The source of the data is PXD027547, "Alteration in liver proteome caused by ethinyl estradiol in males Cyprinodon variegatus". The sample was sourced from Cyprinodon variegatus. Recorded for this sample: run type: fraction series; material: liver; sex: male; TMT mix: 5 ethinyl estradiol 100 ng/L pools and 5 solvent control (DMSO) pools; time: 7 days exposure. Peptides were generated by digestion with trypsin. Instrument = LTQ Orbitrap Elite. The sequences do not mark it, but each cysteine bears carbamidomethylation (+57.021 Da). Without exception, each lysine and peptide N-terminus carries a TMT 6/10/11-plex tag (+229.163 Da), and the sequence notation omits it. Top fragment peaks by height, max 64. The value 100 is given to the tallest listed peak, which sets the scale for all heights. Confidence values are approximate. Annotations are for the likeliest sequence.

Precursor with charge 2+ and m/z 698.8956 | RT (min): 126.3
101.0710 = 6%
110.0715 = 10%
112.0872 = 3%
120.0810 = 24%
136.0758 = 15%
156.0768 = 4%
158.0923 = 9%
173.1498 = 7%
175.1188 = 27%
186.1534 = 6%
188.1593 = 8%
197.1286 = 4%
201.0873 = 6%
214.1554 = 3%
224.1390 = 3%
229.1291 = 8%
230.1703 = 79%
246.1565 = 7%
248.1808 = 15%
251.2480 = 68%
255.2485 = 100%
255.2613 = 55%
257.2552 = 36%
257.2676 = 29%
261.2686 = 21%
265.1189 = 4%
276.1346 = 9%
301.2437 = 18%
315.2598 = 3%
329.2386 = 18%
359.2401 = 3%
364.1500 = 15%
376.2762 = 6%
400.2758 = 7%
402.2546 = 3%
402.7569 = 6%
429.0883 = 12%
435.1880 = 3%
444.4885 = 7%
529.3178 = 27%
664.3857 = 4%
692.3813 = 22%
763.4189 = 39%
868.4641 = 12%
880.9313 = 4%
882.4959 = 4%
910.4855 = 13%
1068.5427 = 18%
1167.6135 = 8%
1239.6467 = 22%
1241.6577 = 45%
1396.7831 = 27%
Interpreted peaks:
- y1 +R, 175.12
- y2 +A, 246.16
- y3 +L, 359.24
- y7, 868.46
- y9 +AE, 1068.54
- b1 +V, 329.24
- b2 +A, 400.28
- b3 +E, 529.32
- b4 +Y, 692.38
- b5 +A, 763.42
- b6 +F, 910.49
- y1-NH3, 158.09
- y2-NH3, 229.13
- a1, 301.24
- a4, 664.39
- a6, 882.50
- prec, 1396.78
- int(AEY), 364.15
- int(AEYA), 435.19
- immonium Q, 101.07
- immonium R-NH3, 112.09
- immonium F, 120.08
- immonium Y, 136.08
- whole tag, 230.17
Best hit: VAEYAFQLAR - 0.99
Mods: only the fixed ones; Formula: C62[13C]4H102N15[15N]O17; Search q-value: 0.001; From protein: Isocitrate dehydrogenase [NAD] subunit, mitochondrial (A0A3Q2DIU5); Precursor neutral mass: 1395.777 Da; Order taken from the database: none